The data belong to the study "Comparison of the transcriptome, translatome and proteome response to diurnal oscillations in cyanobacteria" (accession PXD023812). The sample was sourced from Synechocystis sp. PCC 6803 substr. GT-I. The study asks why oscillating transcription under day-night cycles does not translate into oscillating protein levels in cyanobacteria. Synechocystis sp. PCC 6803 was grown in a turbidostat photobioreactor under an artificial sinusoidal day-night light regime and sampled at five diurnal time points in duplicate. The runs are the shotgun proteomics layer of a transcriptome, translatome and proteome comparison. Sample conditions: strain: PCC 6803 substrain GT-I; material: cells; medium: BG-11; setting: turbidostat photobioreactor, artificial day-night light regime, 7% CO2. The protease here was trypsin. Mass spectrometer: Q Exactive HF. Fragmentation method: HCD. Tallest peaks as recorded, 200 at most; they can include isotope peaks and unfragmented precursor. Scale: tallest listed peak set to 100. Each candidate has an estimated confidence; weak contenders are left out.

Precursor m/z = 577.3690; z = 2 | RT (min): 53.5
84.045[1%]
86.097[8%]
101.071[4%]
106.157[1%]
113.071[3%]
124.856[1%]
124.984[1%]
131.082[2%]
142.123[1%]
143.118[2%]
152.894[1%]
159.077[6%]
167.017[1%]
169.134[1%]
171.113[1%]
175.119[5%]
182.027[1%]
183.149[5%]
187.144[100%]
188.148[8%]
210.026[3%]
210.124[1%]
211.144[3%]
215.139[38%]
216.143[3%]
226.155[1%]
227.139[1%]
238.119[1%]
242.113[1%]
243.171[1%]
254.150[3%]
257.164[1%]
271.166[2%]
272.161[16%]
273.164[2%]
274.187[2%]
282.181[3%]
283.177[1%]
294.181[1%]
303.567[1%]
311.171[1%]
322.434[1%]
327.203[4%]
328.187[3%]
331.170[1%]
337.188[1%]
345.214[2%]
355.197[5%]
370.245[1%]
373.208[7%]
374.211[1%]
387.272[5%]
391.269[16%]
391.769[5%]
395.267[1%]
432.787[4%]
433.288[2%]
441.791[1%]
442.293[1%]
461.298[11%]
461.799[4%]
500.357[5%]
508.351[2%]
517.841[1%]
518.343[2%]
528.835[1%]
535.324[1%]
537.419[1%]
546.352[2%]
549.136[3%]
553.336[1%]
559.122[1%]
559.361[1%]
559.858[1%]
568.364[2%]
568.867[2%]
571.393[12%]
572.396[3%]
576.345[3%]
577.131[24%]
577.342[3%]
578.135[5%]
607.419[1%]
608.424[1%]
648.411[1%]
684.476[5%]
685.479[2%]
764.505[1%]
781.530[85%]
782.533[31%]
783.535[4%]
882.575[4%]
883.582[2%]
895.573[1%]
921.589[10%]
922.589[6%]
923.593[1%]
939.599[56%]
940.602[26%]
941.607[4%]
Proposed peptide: TLGTPIAILVR
Assignment confidence: very high
Modified residues: none
Molecular formula: C53H96N14O14
Monoisotopic mass: 1152.7230 Da
Backbone bonds with an ion: 9 of 10
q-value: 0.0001
Ions assigned:
86.097 → immonium L/I
131.082 → internal GT-28
143.118 → internal LG-28
159.077 → internal GT
171.113 → internal LG
175.119 → y1
183.149 → internal PI-28
187.144 → a2
188.148 → a2+i
211.144 → internal PI
215.139 → b2
216.143 → b2+i
254.150 → b3-18
257.164 → y2-17
272.161 → b3
273.164 → b3+i
274.187 → y2
282.181 → internal PIA
345.214 → a4
355.197 → b4-18
370.245 → y3-17
373.208 → b4
374.211 → b4+i
387.272 → y3
391.269 → y7^2
391.769 → y7^2+i
395.267 → internal PIAI
432.787 → y8-18^2
433.288 → y8-18^2+i
441.791 → y8^2
442.293 → y8^2+i
461.298 → y9-18^2
461.799 → y9-18^2+i
500.357 → y4
508.351 → internal PIAIL
517.841 → y10-18^2
568.364 → p-18^2
568.867 → p-18^2+i
571.393 → y5
572.396 → y5+i
607.419 → internal PIAILV
608.424 → internal PIAILV+i
684.476 → y6
685.479 → y6+i
764.505 → y7-17
781.530 → y7
782.533 → y7+i
783.535 → y7+2i
882.575 → y8
883.582 → y8+i
921.589 → y9-18
922.589 → y9-18+i
923.593 → y9-18+2i
939.599 → y9
940.602 → y9+i
941.607 → y9+2i